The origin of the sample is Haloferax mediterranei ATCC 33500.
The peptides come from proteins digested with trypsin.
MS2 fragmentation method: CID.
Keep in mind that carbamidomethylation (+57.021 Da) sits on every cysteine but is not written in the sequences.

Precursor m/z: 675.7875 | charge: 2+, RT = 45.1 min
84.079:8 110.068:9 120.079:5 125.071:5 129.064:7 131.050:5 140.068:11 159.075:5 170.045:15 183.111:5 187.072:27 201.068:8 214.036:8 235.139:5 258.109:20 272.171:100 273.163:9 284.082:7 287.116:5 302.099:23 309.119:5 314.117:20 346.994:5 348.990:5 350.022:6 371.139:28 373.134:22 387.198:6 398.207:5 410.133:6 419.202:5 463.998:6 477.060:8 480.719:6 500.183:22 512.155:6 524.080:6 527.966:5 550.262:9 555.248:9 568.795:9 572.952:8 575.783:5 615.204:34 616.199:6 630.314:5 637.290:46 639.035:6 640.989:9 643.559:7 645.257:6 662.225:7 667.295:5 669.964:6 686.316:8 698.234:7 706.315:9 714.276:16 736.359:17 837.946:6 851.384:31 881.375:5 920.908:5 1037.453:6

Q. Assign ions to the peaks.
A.
mz,ion
272.171,y2
387.198,y3
550.262,y4
637.290,y5
736.359,y6
851.384,y7
1037.453,y9
314.117,b3
371.139,b4
500.183,b5
615.204,b6
714.276,b7
129.064,int AG
159.075,int GE-CO
187.072,int GE
258.109,int AGE
302.099,int GED
373.134,int AGED

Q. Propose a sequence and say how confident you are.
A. (pyro)-QMAGEDVSYDPR
Confidence: near certain, 99%
Next best: none found

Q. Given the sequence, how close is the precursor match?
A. Taking 675.7852 as the calculated m/z, the error equals +3.5 ppm.